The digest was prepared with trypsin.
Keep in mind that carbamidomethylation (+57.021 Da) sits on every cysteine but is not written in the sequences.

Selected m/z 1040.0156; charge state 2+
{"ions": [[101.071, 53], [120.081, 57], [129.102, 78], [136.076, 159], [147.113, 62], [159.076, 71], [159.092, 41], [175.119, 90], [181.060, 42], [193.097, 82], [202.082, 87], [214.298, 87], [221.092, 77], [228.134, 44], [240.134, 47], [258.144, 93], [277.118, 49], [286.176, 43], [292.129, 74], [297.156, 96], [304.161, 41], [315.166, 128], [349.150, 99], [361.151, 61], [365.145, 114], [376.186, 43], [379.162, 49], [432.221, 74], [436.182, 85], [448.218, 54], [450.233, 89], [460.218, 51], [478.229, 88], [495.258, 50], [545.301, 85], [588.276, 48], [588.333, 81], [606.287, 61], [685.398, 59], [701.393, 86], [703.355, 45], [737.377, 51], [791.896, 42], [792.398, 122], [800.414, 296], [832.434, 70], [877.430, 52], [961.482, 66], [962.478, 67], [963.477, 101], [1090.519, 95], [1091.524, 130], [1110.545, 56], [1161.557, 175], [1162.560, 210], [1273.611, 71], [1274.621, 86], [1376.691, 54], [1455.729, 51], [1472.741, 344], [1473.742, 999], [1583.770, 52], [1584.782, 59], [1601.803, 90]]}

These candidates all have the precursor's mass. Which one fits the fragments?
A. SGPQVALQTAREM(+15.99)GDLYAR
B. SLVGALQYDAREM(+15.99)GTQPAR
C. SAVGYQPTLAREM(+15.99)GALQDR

The answer is C. b and y ions matched to peaks: 1 for A, 1 for B and 12 for C.

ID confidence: 99%
Peak identities: Q immonium at 101.07, Y immonium at 136.08, b2 at 159.08, y1 at 175.12, int. GY-CO at 193.10, int. GY at 221.09, int. AVG at 228.13, b3-H2O at 240.13, b3 at 258.14, int. TLA at 286.18, int. YQ at 292.13, b4-H2O at 297.16, b4 at 315.17, int. GYQ at 349.15, int. VGYQ at 448.22, a5 at 450.23, b5-H2O at 460.22, b5 at 478.23, b6-H2O at 588.28, b6 at 606.29, y13^2 at 737.38, y14-H2O^2 at 792.40, y9 at 1091.52, y10 at 1162.56, y12 at 1376.69, y13-H2O at 1455.73, y13 at 1473.74, y14-NH3 at 1584.78, y14 at 1601.80